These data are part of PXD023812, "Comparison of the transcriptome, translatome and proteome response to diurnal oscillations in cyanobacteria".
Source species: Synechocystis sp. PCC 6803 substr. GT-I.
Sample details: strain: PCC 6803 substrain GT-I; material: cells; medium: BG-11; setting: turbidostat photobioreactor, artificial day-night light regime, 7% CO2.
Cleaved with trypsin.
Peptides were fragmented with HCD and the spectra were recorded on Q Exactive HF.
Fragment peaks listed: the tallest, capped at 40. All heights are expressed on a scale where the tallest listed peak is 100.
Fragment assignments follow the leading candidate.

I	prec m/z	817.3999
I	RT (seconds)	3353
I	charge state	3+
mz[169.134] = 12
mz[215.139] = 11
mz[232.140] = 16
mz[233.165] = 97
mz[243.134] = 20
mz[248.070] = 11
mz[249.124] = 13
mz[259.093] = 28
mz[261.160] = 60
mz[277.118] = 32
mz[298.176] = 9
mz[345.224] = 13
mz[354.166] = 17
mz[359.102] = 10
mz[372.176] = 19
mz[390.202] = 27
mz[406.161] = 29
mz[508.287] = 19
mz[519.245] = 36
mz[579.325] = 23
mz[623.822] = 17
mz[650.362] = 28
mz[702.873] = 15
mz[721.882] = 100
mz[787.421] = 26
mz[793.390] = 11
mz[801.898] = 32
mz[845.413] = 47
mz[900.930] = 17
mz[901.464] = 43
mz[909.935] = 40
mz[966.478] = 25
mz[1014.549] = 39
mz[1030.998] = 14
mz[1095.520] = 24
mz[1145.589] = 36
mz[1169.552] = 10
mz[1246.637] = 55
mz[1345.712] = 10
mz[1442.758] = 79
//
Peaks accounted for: [(232.140, "y2 +GR"), (345.224, "y3 +L"), (508.287, "y4 +Y"), (579.325, "y5 +A"), (650.362, "y6 +A"), (787.421, "y7 +H"), (901.464, "y8 +N"), (1014.549, "y9 +L"), (1145.589, "y10 +M"), (1246.637, "y11 +T"), (623.822, "y11^2"), (1345.712, "y12 +V"), (1442.758, "y13 +P"), (721.882, "y13^2"), (801.898, "y14^2 +C[Carbamidomethyl]"), (845.413, "y15^2 +S"), (909.935, "y16^2 +E"), (966.478, "y17^2 +L"), (1030.998, "y18^2 +E"), (1095.520, "y19^2 +E"), (261.160, "b2 +IF"), (390.202, "b3 +E"), (519.245, "b4 +E"), (793.390, "y14-NH3^2"), (233.165, "a2"), (215.139, "int. EL-CO"), (243.134, "int. EL"), (248.070, "int. SC[Carbamidomethyl]"), (249.124, "int. FE-CO"), (259.093, "int. EE"), (277.118, "int. FE"), (298.176, "int. PVT"), (354.166, "int. EEL-H2O"), (372.176, "int. EEL"), (406.161, "int. FEE")]
Likeliest peptide: IFEELESC[Carbamidomethyl]PVTMLNHAAYLGR
Confidence in the match: confident
PTMs: carbamidomethylation on C8
Error: +0.4 ppm
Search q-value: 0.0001